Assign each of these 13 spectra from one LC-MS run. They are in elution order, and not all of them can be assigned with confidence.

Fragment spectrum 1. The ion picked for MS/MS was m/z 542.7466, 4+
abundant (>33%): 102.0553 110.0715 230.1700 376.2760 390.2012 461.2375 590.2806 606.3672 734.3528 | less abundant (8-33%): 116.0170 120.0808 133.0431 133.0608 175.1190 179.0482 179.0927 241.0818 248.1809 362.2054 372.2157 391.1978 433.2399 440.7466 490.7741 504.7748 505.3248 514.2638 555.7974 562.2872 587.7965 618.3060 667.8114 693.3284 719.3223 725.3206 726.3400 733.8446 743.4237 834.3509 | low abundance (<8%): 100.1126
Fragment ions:
H immonium: 110.0715
cleaved tag: 230.1700
b(1)+: 390.2012
E immonium: 102.0553
b(2)+: 461.2375
b(3)+: 590.2806
y(3)+: 606.3672
y(1)+: 376.2760
y(4)+: 743.4237
F immonium: 120.0808
a(2)+: 433.2399
y(5)++: 440.7466
a(1)+: 362.2054
C(cam) immonium: 133.0431
y(7)++: 587.7965
b(4)+: 719.3223
a(3)+: 562.2872
y(9)-CH4SO++: 693.3284
y(4)++: 372.2157
b(5)+: 834.3509
y(8)++: 667.8114
y(9)++: 725.3206
y(7)-CH4SO++: 555.7974
y(6)++: 514.2638
Peptide matches:
1. (+229.16)-C(+57.02)AEEN(+0.98)C(+57.02)FM(+15.99)HHTEK(+229.16)	0.90

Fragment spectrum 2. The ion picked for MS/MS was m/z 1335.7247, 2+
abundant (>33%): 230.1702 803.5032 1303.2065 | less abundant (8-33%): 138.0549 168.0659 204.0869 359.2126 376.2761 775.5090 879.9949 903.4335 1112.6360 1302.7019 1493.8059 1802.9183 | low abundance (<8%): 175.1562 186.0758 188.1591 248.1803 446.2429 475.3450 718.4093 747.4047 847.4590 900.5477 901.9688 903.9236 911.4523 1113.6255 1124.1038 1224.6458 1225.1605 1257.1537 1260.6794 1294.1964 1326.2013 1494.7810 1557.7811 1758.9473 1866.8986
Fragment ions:
cleaved tag: 230.1702
b(3)+: 803.5032
b(6)+: 1112.6360
y(1)+: 376.2761
a(3)+: 775.5090
b(1)+: 359.2126
y(9)-CH4SO+: 1493.8059
b(10)++: 879.9949
y(5)-CH4SO+: 847.4590
precursor-H2O++: 1326.2013
b(2)+: 446.2429
y(2)+: 475.3450
y(5)+: 911.4523
b(4)+: 900.5477
y(4)-CH4SO+: 718.4093
Peptide matches:
1. (+229.16)-ESK(+229.16)PPDSSK(+229.16)DEC(+57.02)M(+15.99)VK(+229.16) at M+1	0.99

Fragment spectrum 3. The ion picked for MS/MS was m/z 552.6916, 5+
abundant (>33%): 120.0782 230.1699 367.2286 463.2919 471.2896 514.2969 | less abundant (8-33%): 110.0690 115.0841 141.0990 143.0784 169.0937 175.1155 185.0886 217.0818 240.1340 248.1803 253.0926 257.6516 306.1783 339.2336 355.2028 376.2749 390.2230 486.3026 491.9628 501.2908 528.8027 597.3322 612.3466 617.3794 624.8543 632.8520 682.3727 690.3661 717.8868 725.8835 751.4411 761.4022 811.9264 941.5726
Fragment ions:
b(2)+: 514.2969
cleaved tag: 230.1699
y(7)++: 471.2896
b(1)+: 367.2286
b(3)++: 306.1783
H immonium: 110.0690
y(10)++: 632.8520
y(12)++: 725.8835
a(2)+: 486.3026
y(1)+: 376.2749
y(11)++: 690.3661
b(2)++: 257.6516
y(13)++: 761.4022
a(1)+: 339.2336
TD internal: 217.0818
y(7)+: 941.5726
y(4)+: 617.3794
y(9)++: 597.3322
y(8)++: 528.8027
PAA internal: 240.1340
b(5)++: 390.2230
y(14)++: 811.9264
HD internal: 253.0926
Peptide matches:
1. (+229.16)-HFPPAAATDTAADAHDPARP(+15.99)GAK(+229.16)	0.70
2. anything else	0.30

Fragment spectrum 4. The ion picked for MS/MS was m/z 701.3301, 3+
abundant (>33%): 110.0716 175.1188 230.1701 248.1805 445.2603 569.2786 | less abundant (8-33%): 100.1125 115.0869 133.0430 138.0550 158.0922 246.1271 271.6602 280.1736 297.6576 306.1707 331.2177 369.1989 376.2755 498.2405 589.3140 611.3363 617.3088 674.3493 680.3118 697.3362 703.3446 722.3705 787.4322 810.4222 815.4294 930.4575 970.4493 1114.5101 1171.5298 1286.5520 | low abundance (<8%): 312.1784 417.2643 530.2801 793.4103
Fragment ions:
b(2)+: 445.2603
H immonium: 110.0716
cleaved tag: 230.1701
y(1)+: 175.1188
y(5)+: 569.2786
y(3)+: 369.1989
y(6)+: 697.3362
C(cam) immonium: 133.0430
y(12)+: 1286.5520
b(5)+: 815.4294
y(7)+: 810.4222
b(1)+: 331.2177
y(8)+: 970.4493
y(11)+: 1171.5298
y(4)+: 498.2405
a(5)+: 787.4322
b(6)+: 930.4575
y(10)+: 1114.5101
y(6)-NH3+: 680.3118
y(1)-NH3+: 158.0922
a(2)+: 417.2643
y(2)+: 312.1784
Peptide matches:
1. (+229.16)-TNPC(+57.02)LN(+0.98)GGSC(+57.02)LQAEGHR at M+1	0.90

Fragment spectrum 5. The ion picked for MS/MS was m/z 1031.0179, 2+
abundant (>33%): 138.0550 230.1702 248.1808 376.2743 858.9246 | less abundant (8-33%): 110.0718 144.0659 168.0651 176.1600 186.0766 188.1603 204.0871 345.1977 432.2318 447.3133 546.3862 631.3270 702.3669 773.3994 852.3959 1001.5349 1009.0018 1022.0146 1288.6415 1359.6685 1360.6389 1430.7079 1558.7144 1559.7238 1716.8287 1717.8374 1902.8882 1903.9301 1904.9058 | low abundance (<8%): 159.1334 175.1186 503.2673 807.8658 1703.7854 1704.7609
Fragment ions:
cleaved tag: 230.1702
y(15)++: 858.9246
y(1)+: 376.2743
precursor-H2O++: 1022.0146
b(1)+: 345.1977
y(2)+: 447.3133
b(4)+: 631.3270
y(11)+: 1359.6685
y(12)+: 1430.7079
b(2)+: 432.2318
b(5)+: 702.3669
y(15)+ 13C: 1717.8374
y(10)+: 1288.6415
y(15)+: 1716.8287
b(6)+: 773.3994
y(3)+: 546.3862
b(3)+: 503.2673
Peptide matches:
1. (+229.16)-DSAQAATGEC(+57.02)TATVAK(+229.16) + a sodium ion in place of a proton (+21.982 Da) (site open)	0.90

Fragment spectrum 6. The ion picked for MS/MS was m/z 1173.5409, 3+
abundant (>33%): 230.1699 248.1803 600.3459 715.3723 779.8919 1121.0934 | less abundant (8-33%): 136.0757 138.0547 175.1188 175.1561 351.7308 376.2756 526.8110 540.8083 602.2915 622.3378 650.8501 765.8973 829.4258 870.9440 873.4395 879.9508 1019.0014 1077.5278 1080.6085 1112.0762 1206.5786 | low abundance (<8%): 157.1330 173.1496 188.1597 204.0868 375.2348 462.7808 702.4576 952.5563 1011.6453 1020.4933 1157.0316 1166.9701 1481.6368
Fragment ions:
cleaved tag: 230.1699
y(6)+: 600.3459
b(9)++: 779.8919
y(7)+: 715.3723
b(5)++: 540.8083
b(10)++: 829.4258
y(1)+: 175.1188
b(2)++: 351.7308
y(9)+: 873.4395
b(11)-H2O++: 870.9440
Y immonium: 136.0757
b(6)++: 622.3378
y(12)+: 1206.5786
y(11)+: 1077.5278
b(7)++: 650.8501
b(11)++: 879.9508
b(5)+: 1080.6085
b(13)++: 1019.0014
b(2)+: 702.4576
y(3)+: 375.2348
y(14)+: 1481.6368
b(4)+: 952.5563
Peptide matches:
1. (+229.16)-K(+229.16)DSYQYGEEVTYDC(+57.02)DEGFGTDGPASIR at M+1	0.99

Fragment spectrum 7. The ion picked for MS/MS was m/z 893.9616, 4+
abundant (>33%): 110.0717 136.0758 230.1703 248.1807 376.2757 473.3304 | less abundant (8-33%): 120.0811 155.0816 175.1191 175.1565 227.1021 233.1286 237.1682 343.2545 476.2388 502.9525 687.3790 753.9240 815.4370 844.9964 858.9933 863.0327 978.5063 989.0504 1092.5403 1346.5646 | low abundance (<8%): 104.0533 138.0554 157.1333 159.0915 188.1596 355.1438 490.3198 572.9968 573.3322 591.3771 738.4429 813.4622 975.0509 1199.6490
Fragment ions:
cleaved tag: 230.1703
H immonium: 110.0717
Y immonium: 136.0758
y(7)+: 687.3790
y(9)+: 815.4370
b(10)++: 858.9933
b(8)++: 753.9240
y(1)+: 175.1191
PG internal: 155.0816
F immonium: 120.0811
b(12)++: 989.0504
b(8)+++: 502.9525
b(1)+: 343.2545
y(10)+: 978.5063
y(11)+: 1092.5403
M immonium: 104.0533
b(10)+++ 13C: 573.3322
b(10)+++: 572.9968
Peptide matches:
1. (+229.16)-IHK(+229.16)PHFC(+57.02)QPLPYPGMSMNYGAPGLASSR at M+1	0.90

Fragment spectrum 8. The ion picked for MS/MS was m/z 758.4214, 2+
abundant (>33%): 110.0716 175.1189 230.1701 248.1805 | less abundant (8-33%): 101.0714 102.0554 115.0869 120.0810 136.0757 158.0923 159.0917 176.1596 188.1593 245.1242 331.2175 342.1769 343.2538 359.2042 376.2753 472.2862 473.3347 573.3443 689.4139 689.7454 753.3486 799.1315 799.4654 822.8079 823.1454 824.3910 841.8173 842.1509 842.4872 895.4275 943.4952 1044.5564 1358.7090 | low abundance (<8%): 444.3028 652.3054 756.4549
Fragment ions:
cleaved tag: 230.1701
y(1)+: 175.1189
y(4)+: 573.3443
y(8)+: 1044.5564
y(2)+: 331.2175
b(6)+: 943.4952
b(1)+: 343.2538
E immonium: 102.0554
y(1)-NH3+: 158.0923
y(3)+: 444.3028
Peptide matches:
1. (+229.16)-IEENVEELRR	0.85
2. anything else	0.15

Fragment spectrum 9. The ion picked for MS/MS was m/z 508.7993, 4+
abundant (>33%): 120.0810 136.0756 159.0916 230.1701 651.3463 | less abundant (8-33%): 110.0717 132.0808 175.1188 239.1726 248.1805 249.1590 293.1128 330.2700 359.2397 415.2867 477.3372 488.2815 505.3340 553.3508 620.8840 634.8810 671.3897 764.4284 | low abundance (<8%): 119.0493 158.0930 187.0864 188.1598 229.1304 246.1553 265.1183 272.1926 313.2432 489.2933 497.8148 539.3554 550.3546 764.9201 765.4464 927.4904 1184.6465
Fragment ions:
cleaved tag: 230.1701
Y immonium: 136.0756
W immonium: 159.0916
F immonium: 120.0810
y(5)+: 651.3463
b(5)++: 553.3508
b(2)+: 505.3340
y(1)+: 175.1188
y(9)++: 671.3897
y(4)+: 488.2815
y(3)+: 359.2397
y(6)+: 764.4284
a(2)+: 477.3372
GK(+229.16) internal: 415.2867
YE internal: 293.1128
a(1)+: 330.2700
b(6)++: 634.8810
y(2)-NH3+: 229.1304
y(1)-NH3+: 158.0930
y(2)+: 246.1553
YE-CO internal: 265.1183
y(7)+: 927.4904
Peptide matches:
1. K(+229.16)FWGK(+229.16)YLYEIAR	0.60
2. (+229.16)-KFWGK(+229.16)YLYEIAR	0.40

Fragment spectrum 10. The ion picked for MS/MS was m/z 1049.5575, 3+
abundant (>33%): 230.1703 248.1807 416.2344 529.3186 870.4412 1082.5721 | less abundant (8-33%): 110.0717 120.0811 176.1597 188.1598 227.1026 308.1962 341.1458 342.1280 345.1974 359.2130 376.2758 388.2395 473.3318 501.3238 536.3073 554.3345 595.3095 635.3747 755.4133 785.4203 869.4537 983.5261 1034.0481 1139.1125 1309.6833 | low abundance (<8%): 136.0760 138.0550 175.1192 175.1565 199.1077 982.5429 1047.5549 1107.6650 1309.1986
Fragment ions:
b(3)+: 529.3186
cleaved tag: 230.1703
b(2)+: 416.2344
y(15)++: 1082.5721
b(6)+: 870.4412
b(1)+: 345.1974
a(3)+: 501.3238
y(5)++: 554.3345
y(1)+: 376.2758
a(2)+: 388.2395
y(19)++: 1309.6833
b(7)+: 983.5261
y(9)++: 785.4203
y(16)++: 1139.1125
y(3)+: 635.3747
PEN(+0.98) internal: 342.1280
PE internal: 227.1026
PPLTAD internal: 595.3095
y(2)+: 536.3073
y(14)++: 1034.0481
y(11)-H2O++: 869.4537
b(5)+: 755.4133
LPP internal: 308.1962
F immonium: 120.0811
y(5)+: 1107.6650
PE-CO internal: 199.1077
Peptide matches:
1. (+229.16)-DAIPEN(+0.98)LPPLTADFAEDK(+229.16)DVC(+57.02)K(+229.16)	0.98

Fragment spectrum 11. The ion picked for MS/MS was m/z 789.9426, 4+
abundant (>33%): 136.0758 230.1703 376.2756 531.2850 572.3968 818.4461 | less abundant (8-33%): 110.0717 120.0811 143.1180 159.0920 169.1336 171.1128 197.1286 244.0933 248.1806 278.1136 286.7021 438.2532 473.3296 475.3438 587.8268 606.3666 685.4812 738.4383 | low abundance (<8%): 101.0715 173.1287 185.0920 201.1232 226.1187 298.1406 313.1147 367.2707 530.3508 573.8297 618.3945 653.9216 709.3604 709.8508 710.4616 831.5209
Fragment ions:
y(3)+: 572.3968
y(1)+: 376.2756
Y immonium: 136.0758
cleaved tag: 230.1703
a(2)+: 143.1180
b(2)+: 171.1128
PV-CO internal: 169.1336
y(2)+: 475.3438
y(3)++: 286.7021
YN internal: 278.1136
y(4)+: 685.4812
PV internal: 197.1286
DQ internal: 244.0933
LS-CO internal: 173.1287
LS internal: 201.1232
Q immonium: 101.0715
PEA internal: 298.1406
Peptide matches:
1. AVDQSVLLMRPEAELSAATVYNLLPVK(+229.16)	0.60
2. anything else	0.40

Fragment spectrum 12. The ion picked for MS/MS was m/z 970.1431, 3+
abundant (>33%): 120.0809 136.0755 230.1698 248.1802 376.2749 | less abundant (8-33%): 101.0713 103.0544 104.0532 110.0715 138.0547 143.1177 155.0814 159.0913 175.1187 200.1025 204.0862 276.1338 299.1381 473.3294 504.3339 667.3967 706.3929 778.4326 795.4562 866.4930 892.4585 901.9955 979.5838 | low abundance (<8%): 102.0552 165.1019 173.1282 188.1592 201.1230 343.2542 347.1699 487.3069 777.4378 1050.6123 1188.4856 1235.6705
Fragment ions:
F immonium: 120.0809
cleaved tag: 230.1698
Y immonium: 136.0755
y(1)+: 376.2749
y(2)+: 504.3339
y(3)+: 667.3967
y(5)+: 866.4930
y(4)+: 795.4562
FQ internal: 276.1338
Q immonium: 101.0713
a(2)+: 299.1381
M immonium: 104.0532
y(6)+: 979.5838
QA internal: 200.1025
y(11)++: 778.4326
y(7)+: 1050.6123
y(2)-NH3+: 487.3069
FQA internal: 347.1699
b(12)-H2O+: 1188.4856
Peptide matches:
1. YYGGGYGSTQATFMVFQALAQYQK(+229.16)	0.90

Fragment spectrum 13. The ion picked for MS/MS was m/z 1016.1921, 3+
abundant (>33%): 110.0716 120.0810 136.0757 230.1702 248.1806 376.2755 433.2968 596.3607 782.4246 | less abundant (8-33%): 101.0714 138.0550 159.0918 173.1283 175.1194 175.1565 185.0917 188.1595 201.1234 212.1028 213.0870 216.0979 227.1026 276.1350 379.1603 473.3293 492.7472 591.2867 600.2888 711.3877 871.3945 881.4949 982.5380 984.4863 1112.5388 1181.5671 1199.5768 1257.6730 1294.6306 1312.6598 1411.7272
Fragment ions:
cleaved tag: 230.1702
F immonium: 120.0810
Y immonium: 136.0757
y(5)+: 782.4246
y(1)+: 376.2755
y(3)+: 596.3607
y(2)+: 433.2968
y(4)+: 711.3877
QS internal: 216.0979
Q immonium: 101.0714
b(9)+: 1199.5768
b(8)+: 1112.5388
b(11)+: 1411.7272
b(10)+: 1312.6598
y(6)+: 881.4949
b(7)+: 984.4863
y(7)+: 982.5380
b(9)-H2O+: 1181.5671
b(6)+: 871.3945
SL internal: 201.1234
SL-CO internal: 173.1283
y(9)+: 1257.6730
SQY internal: 379.1603
FQ internal: 276.1350
Peptide matches:
1. (+229.16)-QAEESN(-17.03)LQSLVSQYFQTVADYGK(+229.16)	0.25
2. (+229.16)-Q(-17.03)AEESNLQSLVSQYFQTVADYGK(+229.16)	0.10
3. anything else	0.65

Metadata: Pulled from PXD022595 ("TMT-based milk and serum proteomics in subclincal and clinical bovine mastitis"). Species: Bos taurus. Sample details: material: serum. The proteins were cleaved with trypsin. The mass spectrometer was Q Exactive.